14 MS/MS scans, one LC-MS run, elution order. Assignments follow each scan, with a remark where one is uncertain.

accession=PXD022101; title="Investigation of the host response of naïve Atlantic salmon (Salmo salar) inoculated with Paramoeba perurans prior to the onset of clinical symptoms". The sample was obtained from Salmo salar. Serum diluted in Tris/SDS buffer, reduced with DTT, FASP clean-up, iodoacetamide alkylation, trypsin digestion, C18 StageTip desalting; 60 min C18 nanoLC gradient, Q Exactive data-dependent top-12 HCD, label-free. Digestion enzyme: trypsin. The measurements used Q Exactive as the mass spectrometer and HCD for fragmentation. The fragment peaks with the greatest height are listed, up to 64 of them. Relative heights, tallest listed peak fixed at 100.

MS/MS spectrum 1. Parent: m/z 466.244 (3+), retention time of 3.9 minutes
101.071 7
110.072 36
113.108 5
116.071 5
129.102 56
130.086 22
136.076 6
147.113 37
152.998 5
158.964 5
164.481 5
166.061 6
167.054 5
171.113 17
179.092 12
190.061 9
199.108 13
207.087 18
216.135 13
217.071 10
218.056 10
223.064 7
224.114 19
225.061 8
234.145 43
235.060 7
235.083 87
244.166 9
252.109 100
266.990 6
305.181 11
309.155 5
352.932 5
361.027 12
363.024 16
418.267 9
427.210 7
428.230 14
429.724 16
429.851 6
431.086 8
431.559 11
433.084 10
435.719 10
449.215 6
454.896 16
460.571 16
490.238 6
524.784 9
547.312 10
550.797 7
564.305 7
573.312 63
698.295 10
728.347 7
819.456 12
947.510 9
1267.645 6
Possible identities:
- NHPTQSK[+57.0215]ELASK	medium
Peak labels: 147.113 y1 | 234.145 y2 | 305.181 y3 | 418.267 y4 | 547.312 y5 | 819.456 y7 | 947.510 y8 | 524.784 y9^2 | 573.312 y10^2 | 428.230 y11^3 | 252.109 b2 | 490.238 b8^2 | 129.102 y1-H2O | 130.086 y1-NH3 | 216.135 y2-H2O | 564.305 y10-H2O^2 | 235.083 b2-NH3 | 224.114 a2 | 460.571 precursor-NH3^3 | 171.113 internal-PT-CO | 199.108 internal-PT | 101.071 imm(Q) | 110.072 imm(H)

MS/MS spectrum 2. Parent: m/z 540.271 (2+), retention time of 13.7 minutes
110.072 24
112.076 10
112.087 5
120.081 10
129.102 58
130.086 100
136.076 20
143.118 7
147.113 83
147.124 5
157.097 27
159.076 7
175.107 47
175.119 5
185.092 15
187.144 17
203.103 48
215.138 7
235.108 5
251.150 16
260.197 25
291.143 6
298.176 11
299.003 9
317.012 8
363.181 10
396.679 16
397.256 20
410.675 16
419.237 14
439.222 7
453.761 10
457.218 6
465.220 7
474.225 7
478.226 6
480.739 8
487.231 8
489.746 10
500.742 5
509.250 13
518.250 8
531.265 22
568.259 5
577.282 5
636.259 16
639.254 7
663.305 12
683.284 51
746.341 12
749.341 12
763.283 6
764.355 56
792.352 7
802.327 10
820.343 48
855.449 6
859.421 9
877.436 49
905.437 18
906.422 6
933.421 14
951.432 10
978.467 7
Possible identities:
- TTITEDHLK with a sodium ion in place of a proton (+21.982 Da); the site is not settled	fairly high
Peak labels: 147.113 y1 | 260.197 y2 | 397.256 y3 | 663.305 y5 | 764.355 y6 | 877.436 y7 | 439.222 y7^2 | 489.746 y8^2 | 203.103 b2 | 568.259 b5 | 683.284 b6 | 820.343 b7 | 410.675 b7^2 | 933.421 b8 | 129.102 y1-H2O | 130.086 y1-NH3 | 746.341 y6-H2O | 859.421 y7-H2O | 480.739 y8-H2O^2 | 185.092 b2-H2O | 298.176 b3-H2O | 802.327 b7-H2O | 175.107 a2 | 792.352 a7 | 905.437 a8 | 531.265 precursor-H2O^2 | 187.144 internal-TI-CO | 215.138 internal-TI | 251.150 internal-HL | 110.072 imm(H)

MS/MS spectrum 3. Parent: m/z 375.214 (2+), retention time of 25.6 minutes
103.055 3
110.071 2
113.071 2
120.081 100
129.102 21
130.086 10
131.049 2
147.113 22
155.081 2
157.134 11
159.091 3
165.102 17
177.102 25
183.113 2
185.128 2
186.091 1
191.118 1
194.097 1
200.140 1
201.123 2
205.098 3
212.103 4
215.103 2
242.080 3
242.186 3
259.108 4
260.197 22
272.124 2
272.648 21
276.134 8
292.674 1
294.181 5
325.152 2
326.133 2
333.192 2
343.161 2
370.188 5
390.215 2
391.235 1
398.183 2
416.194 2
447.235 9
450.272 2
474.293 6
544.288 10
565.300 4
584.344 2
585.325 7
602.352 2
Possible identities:
- ALN[+0.9840]GVFK	low
Peak labels: 147.113 y1 | 294.181 y2 | 450.272 y4 | 565.300 y5 | 185.128 b2 | 129.102 y1-H2O | 130.086 y1-NH3 | 157.134 a2 | 272.124 internal-N[+0.9840]GV | 120.081 imm(F)

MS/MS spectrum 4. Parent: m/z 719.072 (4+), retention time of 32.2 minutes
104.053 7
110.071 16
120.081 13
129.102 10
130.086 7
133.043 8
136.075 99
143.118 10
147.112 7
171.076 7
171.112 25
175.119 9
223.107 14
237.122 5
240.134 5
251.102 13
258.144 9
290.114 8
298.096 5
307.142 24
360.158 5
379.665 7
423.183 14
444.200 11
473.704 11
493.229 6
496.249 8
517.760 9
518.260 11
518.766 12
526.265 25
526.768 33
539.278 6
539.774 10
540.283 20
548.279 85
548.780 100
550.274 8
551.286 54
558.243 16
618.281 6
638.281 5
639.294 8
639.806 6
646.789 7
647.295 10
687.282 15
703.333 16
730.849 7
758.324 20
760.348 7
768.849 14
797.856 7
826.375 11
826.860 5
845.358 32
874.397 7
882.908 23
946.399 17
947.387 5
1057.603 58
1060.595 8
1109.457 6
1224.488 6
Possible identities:
- LGSYC[+57.0215]IK[+57.0215]HFNQMLDYTSAENHC[+57.0215]K	low
- LGSYC[+57.0215]IKH[+57.0215]FNQMLDYTSAENHC[+57.0215]K	very low
Peak labels, assuming the first: 147.112 y1 | 307.142 y2 | 444.200 y3 | 558.243 y4 | 687.282 y5 | 758.324 y6 | 379.665 y6^2 | 845.358 y7 | 423.183 y7^2 | 946.399 y8 | 473.704 y8^2 | 1109.457 y9 | 1224.488 y10 | 171.112 b2 | 258.144 b3 | 703.333 b11^2 | 768.849 b12^2 | 882.908 b14^2 | 129.102 y1-H2O | 130.086 y1-NH3 | 290.114 y2-NH3 | 240.134 b3-H2O | 760.348 b12-NH3^2 | 874.397 b14-NH3^2 | 143.118 a2 | 223.107 internal-SY-CO | 251.102 internal-SY | 298.096 internal-HC[+57.0215] | 360.158 internal-MLD | 493.229 internal-LDYT | 104.053 imm(M) | 110.071 imm(H) | 120.081 imm(F) | 133.043 imm(C(cam)) | 136.075 imm(Y)

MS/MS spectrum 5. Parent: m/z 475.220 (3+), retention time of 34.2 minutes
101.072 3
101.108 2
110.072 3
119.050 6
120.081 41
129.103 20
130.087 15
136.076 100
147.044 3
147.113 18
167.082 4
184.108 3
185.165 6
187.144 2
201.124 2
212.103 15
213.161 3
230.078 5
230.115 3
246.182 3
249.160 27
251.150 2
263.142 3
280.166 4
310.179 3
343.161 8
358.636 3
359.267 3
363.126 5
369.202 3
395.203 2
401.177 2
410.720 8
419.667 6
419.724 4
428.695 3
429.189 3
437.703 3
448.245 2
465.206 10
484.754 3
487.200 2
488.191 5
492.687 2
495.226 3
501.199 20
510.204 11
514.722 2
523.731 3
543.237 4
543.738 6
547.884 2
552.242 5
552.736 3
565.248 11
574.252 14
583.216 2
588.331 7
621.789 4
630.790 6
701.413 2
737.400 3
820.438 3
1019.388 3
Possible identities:
- YITGDQLGDLYK plus a potassium ion in place of a proton (+37.956 Da), site not determined	fairly high
Peak labels: 147.113 y1 | 310.179 y2 | 437.703 y7^2 | 495.226 y8^2 | 523.731 y9^2 | 574.252 y10^2 | 630.790 y11^2 | 129.103 y1-H2O | 130.087 y1-NH3 | 428.695 y7-H2O^2 | 429.189 y7-NH3^2 | 514.722 y9-H2O^2 | 565.248 y10-H2O^2 | 621.789 y11-H2O^2 | 249.160 a2 | 101.072 imm(Q) | 101.108 imm(K) | 136.076 imm(Y)

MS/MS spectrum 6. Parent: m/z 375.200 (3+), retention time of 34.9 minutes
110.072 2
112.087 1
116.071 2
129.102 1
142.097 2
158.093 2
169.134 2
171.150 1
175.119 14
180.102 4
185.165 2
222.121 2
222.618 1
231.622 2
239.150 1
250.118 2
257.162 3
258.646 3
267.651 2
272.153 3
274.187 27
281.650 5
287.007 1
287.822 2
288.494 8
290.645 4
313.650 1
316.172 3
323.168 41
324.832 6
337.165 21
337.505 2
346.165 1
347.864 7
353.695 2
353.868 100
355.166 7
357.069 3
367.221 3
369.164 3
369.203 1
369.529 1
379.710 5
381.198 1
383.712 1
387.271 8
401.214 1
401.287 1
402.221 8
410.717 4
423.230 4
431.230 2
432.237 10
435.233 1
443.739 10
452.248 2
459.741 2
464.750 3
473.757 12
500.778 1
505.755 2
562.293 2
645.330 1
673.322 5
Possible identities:
- LM[+15.9949]PIVEIVR plus a calcium ion in place of two protons (+37.947 Da), site not determined	fairly high
Peak labels: 175.119 y1 | 274.187 y2 | 387.271 y3 | 383.712 y6^2 | 432.237 y7^2 | 288.494 y7^3 | 505.755 y8^2 | 337.505 y8^3 | 158.093 y1-NH3 | 257.162 y2-NH3 | 423.230 y7-H2O^2 | 473.757 y8-CH4SO^2 | 673.322 b6-CH4SO | 353.868 precursor-CH4SO^3 | 369.529 precursor-NH3^3 | 562.293 precursor^2 | 112.087 imm(R-NH3)

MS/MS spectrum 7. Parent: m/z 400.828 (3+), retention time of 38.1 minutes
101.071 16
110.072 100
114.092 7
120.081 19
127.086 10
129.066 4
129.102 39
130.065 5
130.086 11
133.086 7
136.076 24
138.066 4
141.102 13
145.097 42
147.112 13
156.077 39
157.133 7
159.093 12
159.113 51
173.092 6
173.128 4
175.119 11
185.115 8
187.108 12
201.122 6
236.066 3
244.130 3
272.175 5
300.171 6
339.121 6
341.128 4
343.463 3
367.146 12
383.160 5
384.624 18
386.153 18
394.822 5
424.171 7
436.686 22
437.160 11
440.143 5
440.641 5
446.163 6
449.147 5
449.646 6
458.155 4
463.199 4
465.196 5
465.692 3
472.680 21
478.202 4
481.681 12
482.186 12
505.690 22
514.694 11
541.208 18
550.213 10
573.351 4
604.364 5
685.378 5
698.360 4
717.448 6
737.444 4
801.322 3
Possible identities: none found

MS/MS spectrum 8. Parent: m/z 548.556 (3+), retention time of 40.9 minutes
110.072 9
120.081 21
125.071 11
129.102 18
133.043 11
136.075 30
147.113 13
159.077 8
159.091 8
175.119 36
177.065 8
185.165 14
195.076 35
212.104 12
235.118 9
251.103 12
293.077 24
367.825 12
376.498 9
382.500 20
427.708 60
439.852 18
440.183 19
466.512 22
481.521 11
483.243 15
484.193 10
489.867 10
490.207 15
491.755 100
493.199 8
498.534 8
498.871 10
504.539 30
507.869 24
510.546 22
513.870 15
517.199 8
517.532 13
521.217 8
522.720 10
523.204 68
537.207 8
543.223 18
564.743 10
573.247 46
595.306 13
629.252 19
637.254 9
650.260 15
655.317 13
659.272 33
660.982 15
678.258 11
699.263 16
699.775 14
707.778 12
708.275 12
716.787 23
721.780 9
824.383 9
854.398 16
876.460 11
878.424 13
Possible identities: no confident match

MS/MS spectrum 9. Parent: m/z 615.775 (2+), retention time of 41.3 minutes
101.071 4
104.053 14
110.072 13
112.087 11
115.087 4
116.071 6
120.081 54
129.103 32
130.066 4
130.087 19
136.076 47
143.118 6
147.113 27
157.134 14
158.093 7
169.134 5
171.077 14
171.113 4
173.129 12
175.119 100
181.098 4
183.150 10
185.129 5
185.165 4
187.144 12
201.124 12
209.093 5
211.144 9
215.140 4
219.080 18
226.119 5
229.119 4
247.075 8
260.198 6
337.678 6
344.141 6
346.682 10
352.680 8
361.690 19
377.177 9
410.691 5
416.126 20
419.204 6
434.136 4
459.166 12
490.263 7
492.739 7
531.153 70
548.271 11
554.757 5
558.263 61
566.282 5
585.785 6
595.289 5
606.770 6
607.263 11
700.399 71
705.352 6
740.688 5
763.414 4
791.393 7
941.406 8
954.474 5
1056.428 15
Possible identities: no peptide assigned

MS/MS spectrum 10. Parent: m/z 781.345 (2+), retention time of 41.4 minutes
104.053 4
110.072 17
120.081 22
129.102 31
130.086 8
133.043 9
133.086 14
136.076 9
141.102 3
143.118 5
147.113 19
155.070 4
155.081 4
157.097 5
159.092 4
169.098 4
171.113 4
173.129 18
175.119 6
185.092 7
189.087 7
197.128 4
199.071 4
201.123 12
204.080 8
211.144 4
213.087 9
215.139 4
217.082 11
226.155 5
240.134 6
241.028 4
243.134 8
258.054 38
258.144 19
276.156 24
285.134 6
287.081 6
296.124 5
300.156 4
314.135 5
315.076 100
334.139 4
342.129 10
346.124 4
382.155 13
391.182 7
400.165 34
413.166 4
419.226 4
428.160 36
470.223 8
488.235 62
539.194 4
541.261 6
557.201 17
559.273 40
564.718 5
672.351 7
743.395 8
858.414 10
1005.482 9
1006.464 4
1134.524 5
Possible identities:
- C[+57.0215]D[-18.0106]GIEFDAIAPDEK	fairly high
Monoisotopic mass: 1560.6766 Da
Peak labels: 147.113 y1 | 276.156 y2 | 391.182 y3 | 488.235 y4 | 559.273 y5 | 672.351 y6 | 743.395 y7 | 858.414 y8 | 1005.482 y9 | 1134.524 y10 | 258.054 b2 | 315.076 b3 | 428.160 b4 | 557.201 b5 | 129.102 y1-H2O | 130.086 y1-NH3 | 258.144 y2-H2O | 470.223 y4-H2O | 541.261 y5-H2O | 539.194 b5-H2O | 133.043 a1 | 287.081 a3 | 400.165 a4 | 141.102 internal-AP-CO | 143.118 internal-GI-CO | 169.098 internal-AP | 171.113 internal-GI | 185.092 internal-PD-CO | 213.087 internal-PD | 215.139 internal-IE-CO | 243.134 internal-IE | 300.156 internal-GIE | 334.139 internal-FDA | 342.129 internal-PDE | 413.166 internal-APDE | 120.081 imm(F)

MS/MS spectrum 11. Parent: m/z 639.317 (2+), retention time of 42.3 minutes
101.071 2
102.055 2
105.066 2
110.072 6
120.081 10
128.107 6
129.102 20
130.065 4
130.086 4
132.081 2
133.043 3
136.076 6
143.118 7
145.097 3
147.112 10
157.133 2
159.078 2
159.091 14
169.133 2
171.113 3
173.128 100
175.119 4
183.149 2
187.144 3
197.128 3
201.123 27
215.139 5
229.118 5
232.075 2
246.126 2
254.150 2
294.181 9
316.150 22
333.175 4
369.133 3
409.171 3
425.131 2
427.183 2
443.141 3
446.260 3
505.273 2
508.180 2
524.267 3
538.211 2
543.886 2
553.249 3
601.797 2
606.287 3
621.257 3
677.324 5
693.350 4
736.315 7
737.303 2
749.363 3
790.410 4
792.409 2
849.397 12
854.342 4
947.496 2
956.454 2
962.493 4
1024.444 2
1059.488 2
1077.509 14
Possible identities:
- SIDLLD[-18.0106]DTEFK	low
- SIDLLDD[-18.0106]TEFK	low
Peak labels, assuming the first: 147.112 y1 | 294.181 y2 | 524.267 y4 | 736.315 y6 | 849.397 y7 | 1077.509 y9 | 201.123 b2 | 316.150 b3 | 129.102 y1-H2O | 130.086 y1-NH3 | 1059.488 y9-H2O | 173.128 a2 | 229.118 internal-ID | 427.183 internal-LD[-18.0106]DT | 443.141 internal-D[-18.0106]DTE | 102.055 imm(E) | 120.081 imm(F)

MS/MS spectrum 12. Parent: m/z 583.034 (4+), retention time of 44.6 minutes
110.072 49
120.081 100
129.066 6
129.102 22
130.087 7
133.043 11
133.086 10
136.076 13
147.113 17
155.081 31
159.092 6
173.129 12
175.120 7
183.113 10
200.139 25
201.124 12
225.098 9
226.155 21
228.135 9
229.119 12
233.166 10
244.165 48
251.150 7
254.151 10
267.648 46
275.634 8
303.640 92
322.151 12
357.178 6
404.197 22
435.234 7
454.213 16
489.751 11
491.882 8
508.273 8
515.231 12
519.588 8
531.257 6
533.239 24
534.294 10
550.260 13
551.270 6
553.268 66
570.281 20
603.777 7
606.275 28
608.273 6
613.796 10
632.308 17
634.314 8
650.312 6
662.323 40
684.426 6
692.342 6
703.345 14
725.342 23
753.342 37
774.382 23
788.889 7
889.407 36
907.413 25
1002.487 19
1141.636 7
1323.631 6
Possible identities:
- NIQLDFPGVPSHLDAAVEC[+57.0215]PK, carrying a sodium ion in place of a proton (+21.982 Da) at an undetermined site	fairly high
Peak labels: 147.113 y1 | 244.165 y2 | 404.197 y3 | 533.239 y4 | 632.308 y5 | 703.345 y6 | 774.382 y7 | 889.407 y8 | 1002.487 y9 | 570.281 y10^2 | 613.796 y11^2 | 1323.631 y12 | 662.323 y12^2 | 788.889 y15^2 | 228.135 b2 | 129.102 y1-H2O | 130.087 y1-NH3 | 226.155 y2-H2O | 515.231 y4-H2O | 200.139 a2 | 155.081 internal-PG | 201.124 internal-LD-CO | 225.098 internal-SH | 229.119 internal-LD | 251.150 internal-HL | 254.151 internal-PGV | 322.151 internal-PSH | 357.178 internal-DAAV | 435.234 internal-PSHL | 550.260 internal-PSHLD | 110.072 imm(H) | 120.081 imm(F) | 133.043 imm(C(cam))

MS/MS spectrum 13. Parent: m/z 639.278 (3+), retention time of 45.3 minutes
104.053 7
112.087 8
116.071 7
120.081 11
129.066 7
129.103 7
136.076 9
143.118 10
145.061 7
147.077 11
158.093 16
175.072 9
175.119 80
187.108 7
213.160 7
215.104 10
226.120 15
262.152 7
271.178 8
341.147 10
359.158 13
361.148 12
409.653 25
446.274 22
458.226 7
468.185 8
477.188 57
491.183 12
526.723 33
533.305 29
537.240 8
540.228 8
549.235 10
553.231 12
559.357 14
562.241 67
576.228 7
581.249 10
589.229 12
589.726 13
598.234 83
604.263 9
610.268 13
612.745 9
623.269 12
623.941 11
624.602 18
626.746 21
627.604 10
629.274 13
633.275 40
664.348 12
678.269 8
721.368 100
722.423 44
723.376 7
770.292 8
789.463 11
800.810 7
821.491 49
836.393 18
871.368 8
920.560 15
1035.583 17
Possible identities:
- SSNTIYNYVDGMSSALR with a calcium ion in place of two protons (+37.947 Da) (unlocalised)	low
Peak labels: 175.119 y1 | 446.274 y4 | 533.305 y5 | 664.348 y6 | 721.368 y7 | 610.268 y16^3 | 175.072 b2 | 158.093 y1-NH3 | 271.178 y2-NH3 | 147.077 a2 | 633.275 precursor-H2O^3 | 104.053 imm(M) | 112.087 imm(R-NH3) | 136.076 imm(Y)

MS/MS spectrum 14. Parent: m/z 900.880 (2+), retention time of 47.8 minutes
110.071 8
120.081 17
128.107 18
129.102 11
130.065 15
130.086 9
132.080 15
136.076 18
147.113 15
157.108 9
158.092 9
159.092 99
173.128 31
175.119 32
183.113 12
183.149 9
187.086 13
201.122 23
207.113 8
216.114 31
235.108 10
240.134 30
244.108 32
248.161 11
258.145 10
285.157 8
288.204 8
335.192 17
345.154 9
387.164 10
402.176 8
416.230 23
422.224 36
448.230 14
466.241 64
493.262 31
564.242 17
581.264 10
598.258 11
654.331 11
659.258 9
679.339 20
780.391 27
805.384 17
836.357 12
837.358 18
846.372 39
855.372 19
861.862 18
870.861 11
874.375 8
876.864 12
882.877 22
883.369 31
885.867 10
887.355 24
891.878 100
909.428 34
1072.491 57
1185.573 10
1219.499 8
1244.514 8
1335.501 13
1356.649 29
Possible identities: none found